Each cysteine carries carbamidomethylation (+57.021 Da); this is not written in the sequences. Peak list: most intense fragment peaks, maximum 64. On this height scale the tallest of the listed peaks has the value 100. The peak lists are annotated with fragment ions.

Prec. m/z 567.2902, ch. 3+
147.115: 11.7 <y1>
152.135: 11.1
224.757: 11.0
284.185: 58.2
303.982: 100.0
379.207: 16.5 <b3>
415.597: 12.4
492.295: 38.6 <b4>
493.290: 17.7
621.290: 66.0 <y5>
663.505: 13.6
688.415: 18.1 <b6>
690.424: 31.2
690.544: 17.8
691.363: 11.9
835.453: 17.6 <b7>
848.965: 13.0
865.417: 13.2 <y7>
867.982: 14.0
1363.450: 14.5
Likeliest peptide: HIQIPVM(+15.99)LMPDDFK
Match confidence: 0.90
Mods: oxidation on M7
Formula: C77H122N18O21S2
Error: +0.8 ppm
Bond coverage: 6 of 13
Taxon: Danio rerio
Precursor neutral mass: 1698.849 Da
Order not fixed by the main ion series: H1-Q3, P5-V6, L8-M9, P10-F13

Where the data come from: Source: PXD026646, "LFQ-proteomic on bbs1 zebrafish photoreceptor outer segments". Biological source: Danio rerio. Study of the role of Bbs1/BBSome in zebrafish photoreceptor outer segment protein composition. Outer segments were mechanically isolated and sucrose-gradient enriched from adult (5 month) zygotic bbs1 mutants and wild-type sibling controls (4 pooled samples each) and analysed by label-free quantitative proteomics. Sample conditions: material: photoreceptor outer segments (retina); genotype: bbs1 knockout; time: adult, 5 months; extract: sucrose gradient enriched outer segments. The proteins had been digested by trypsin. For these measurements the instrument was Q Exactive HF and fragmentation was done by HCD.